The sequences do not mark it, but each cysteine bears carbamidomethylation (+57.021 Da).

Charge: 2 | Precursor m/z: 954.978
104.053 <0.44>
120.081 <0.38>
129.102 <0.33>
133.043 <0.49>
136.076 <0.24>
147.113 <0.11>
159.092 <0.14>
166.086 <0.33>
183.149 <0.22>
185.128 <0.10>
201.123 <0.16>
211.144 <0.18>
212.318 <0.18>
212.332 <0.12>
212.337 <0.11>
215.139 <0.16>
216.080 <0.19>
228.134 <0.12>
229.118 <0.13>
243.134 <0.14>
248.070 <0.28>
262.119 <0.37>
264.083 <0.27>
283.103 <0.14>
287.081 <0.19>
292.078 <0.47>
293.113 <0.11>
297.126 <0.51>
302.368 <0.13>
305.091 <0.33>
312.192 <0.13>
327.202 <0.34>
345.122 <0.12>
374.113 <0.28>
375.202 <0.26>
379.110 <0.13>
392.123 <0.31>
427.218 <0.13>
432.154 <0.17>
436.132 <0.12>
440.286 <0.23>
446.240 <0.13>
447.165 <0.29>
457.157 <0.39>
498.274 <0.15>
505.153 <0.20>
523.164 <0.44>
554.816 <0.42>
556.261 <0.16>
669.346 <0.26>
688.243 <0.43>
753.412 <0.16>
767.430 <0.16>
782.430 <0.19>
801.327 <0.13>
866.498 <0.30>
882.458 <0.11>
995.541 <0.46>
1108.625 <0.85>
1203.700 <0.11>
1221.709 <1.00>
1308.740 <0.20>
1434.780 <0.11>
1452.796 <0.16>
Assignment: LPTKPTEVELISGSCMF (confidence 0.99)
Modified residues: only the fixed ones
Calculated mass: 1907.9373 Da
Identified fragments:
- 104.05: immonium M
- 120.08: immonium F
- 133.04: immonium C(cam)
- 166.09: y1
- 183.15: a2
- 201.12: int. IS
- 211.14: b2
- 215.14: int. EL-CO
- 229.12: int. EV
- 243.13: int. EL
- 248.07: int. SC
- 264.08: int. CM-CO
- 287.08: int. GSC-H2O
- 292.08: int. CM
- 297.13: y2
- 305.09: int. GSC
- 312.19: b3
- 327.20: int. PTK
- 379.11: int. SCM
- 392.12: int. SGSC
- 427.22: int. PTEV
- 436.13: int. GSCM
- 440.29: b4
- 457.16: y3
- 498.27: b9(2+)
- 554.82: b10(2+)
- 556.26: int. PTEVE
- 669.35: int. PTEVEL
- 688.24: y6
- 767.43: b7
- 801.33: y7
- 866.50: b8
- 995.54: b9
- 1108.63: b10
- 1203.70: b11-H2O
- 1221.71: b11
- 1308.74: b12
- 1434.78: b14-H2O
- 1452.80: b14

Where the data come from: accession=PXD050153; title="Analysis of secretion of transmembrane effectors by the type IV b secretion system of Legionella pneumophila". The sample under study is from Legionella pneumophila. Enzyme used for proteolysis: trypsin. How were the spectra acquired? On Q Exactive, using HCD.